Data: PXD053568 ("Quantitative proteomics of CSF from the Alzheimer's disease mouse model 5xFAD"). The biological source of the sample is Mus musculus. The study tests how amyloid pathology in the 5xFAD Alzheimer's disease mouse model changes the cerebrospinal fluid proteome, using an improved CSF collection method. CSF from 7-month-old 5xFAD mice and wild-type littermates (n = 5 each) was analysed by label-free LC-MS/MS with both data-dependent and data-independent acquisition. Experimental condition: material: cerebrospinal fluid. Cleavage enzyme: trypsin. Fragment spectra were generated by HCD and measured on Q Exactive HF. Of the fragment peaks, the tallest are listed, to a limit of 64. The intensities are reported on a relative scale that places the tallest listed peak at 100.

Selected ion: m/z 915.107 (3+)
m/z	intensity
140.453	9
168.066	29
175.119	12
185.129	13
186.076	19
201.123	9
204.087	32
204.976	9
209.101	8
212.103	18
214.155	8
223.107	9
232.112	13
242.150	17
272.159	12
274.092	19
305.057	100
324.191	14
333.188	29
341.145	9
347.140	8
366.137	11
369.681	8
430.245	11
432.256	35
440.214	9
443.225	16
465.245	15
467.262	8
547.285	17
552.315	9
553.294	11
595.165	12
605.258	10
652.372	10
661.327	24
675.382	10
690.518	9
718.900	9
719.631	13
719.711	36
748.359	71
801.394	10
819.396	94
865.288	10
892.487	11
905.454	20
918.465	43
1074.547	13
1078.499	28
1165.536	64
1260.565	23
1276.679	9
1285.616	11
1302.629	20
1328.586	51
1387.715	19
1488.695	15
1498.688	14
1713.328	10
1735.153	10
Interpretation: ALSLNAVDFQDAGIYSC[Carbamidomethyl]VASNDVGTR
Confidence: confident, 99%
Molecular formula: C116H183N33O42S; Theoretical neutral mass: 2742.2919 Da; Matched intensity: 50%; Cleavages seen: 15 of 25; Protein match: Macrophage colony-stimulating factor 1 receptor (Csf1r, P09581); Protein positions: 262-287; Organism: Mus musculus; Order not fixed by the main ion series: A1-L2, L4-A12, G24-T25
Fragment annotation: 175.119 [y(1)] | 185.129 [b(2)] | 201.123 [LS internal] | 242.150 [AGI internal] | 272.159 [b(3)] | 333.188 [y(3)] | 347.140 [SC[Carbamidomethyl]V internal] | 432.256 [y(4)] | 547.285 [y(5)] | 552.315 [b(6)-H2O] | 553.294 [b(6)-NH3] | 652.372 [b(7)-NH3] | 661.327 [y(6)] | 748.359 [y(7)] | 801.394 [y(8)-H2O] | 819.396 [y(8)] | 918.465 [y(9)] | 1078.499 [y(10)] | 1165.536 [y(11)] | 1285.616 [b(13)-NH3] | 1302.629 [b(13)] | 1328.586 [y(12)] | 1498.688 [y(14)]